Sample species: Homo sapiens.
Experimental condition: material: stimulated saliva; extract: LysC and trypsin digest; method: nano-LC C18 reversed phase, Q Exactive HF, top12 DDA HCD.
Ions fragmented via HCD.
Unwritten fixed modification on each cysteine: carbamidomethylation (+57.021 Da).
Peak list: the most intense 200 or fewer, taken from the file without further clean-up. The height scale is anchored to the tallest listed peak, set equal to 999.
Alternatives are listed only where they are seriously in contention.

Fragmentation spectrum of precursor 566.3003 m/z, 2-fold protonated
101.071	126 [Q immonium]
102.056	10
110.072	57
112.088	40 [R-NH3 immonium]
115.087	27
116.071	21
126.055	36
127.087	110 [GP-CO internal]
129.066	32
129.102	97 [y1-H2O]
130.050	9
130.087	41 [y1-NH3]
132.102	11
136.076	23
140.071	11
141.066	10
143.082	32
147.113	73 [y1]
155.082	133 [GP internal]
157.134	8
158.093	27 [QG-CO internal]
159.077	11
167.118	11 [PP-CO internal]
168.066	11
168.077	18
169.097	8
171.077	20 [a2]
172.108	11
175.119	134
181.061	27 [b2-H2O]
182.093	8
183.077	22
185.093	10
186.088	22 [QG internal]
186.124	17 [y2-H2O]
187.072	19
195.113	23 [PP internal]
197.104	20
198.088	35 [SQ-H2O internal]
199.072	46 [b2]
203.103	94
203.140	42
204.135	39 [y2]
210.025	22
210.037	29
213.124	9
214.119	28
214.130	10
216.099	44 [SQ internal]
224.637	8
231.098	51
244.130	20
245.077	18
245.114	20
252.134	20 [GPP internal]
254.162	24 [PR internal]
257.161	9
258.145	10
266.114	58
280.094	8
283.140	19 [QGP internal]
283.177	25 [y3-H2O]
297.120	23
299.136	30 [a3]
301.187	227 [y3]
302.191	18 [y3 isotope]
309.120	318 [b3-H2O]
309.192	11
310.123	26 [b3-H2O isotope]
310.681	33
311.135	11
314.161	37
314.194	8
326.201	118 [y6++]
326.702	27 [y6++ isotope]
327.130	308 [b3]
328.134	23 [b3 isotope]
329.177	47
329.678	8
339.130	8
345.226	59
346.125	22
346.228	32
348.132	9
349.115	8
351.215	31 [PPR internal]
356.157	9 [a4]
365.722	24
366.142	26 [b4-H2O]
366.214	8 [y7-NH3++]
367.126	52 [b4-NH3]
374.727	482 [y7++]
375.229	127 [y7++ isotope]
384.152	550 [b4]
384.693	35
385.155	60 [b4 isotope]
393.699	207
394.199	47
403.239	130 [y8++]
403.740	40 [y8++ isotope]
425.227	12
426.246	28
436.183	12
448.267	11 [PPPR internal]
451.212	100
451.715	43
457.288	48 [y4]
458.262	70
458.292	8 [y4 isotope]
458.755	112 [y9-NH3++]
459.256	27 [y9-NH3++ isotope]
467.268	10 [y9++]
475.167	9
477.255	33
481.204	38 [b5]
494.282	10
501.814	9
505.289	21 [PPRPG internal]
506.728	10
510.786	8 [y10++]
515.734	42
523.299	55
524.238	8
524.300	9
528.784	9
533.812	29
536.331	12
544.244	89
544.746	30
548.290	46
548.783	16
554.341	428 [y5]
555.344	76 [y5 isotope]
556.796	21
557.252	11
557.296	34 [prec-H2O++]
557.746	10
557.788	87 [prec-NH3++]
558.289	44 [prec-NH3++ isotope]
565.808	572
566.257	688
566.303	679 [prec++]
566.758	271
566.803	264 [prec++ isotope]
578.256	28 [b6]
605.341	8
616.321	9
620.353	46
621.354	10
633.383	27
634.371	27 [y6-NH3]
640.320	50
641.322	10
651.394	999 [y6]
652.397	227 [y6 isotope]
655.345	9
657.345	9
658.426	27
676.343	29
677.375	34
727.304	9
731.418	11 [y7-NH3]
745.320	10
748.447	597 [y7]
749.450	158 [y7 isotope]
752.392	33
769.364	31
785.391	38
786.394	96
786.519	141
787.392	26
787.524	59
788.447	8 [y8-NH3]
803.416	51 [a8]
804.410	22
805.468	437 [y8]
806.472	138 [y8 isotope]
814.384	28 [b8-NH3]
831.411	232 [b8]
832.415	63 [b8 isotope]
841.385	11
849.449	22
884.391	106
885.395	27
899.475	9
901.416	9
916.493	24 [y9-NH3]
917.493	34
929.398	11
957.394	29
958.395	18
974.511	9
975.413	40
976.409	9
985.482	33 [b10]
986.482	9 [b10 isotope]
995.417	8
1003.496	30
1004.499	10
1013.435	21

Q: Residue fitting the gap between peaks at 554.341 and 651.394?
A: The step is 97.053; proline (P) has residue mass 97.053 and matches it.

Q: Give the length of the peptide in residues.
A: Its length is 11 residues.

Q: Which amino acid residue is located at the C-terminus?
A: K, lysine.

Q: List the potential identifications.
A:
1. [Gln->pyro-Glu]-QSQGPPPRPGK (prob. 0.99)

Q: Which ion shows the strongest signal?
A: You are looking at y6 at m/z 651.394, which corresponds to the last 6 residues (PPRPGK), charge 1+.

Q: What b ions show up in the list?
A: b2, b3, b4, b5, b6, b8 and b10.

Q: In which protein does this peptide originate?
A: Basic salivary proline-rich protein 3 (PRB3, Q04118), residues 67 to 77.